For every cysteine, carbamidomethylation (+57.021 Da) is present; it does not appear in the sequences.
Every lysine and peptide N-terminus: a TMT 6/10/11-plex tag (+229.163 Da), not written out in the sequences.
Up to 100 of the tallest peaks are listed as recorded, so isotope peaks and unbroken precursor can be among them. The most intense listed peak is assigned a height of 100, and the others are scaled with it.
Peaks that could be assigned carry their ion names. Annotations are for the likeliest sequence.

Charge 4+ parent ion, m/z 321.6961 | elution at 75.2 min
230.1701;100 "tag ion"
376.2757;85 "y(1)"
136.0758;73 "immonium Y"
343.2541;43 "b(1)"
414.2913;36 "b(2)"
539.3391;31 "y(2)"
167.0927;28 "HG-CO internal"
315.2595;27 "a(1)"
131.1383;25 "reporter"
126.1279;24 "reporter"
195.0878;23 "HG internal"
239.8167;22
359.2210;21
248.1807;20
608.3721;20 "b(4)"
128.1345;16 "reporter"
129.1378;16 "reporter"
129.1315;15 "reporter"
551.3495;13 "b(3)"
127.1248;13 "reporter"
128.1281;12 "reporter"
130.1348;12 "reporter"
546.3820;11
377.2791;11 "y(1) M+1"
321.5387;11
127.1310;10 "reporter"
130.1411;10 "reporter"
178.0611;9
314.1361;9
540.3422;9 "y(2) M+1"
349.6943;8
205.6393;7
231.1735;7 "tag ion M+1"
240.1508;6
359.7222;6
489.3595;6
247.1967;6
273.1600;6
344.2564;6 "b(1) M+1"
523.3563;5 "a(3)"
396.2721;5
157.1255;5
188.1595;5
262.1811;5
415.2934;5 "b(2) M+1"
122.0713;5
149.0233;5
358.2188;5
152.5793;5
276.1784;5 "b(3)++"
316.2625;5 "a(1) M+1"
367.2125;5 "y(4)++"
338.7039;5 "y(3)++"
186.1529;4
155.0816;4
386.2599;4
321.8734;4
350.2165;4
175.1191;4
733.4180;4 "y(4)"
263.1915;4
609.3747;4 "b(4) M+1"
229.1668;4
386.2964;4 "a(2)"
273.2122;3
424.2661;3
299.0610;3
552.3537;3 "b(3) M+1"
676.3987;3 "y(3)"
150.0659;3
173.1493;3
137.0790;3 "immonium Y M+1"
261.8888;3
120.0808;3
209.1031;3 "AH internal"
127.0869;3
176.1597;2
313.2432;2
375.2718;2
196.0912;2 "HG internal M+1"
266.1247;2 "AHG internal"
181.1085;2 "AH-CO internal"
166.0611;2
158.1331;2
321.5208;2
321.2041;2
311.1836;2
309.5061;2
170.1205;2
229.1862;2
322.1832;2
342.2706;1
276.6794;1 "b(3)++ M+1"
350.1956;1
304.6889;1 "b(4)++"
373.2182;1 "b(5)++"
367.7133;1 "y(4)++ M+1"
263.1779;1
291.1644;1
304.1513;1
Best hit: IAHGHYK (99%)
Modifications: only the fixed ones; Chemical formula: C54[13C]8H96N14[15N]2O13; Calculated monoisotopic mass: 1282.7552 Da; Explained intensity: 73%; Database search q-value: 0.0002; Residues the ladder does not order: none

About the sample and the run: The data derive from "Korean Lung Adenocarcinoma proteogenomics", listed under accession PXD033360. The material is from Homo sapiens. Recorded for this sample: material: lung tissue; clinical group: never-smoker lung adenocarcinoma without EGFR or ALK alteration; extract: tryptic peptides, high-pH reversed-phase fraction, global proteome; fraction: 13. Peptides were generated by digestion with trypsin. The mass spectrometer used was Q Exactive, with HCD as the fragmentation method.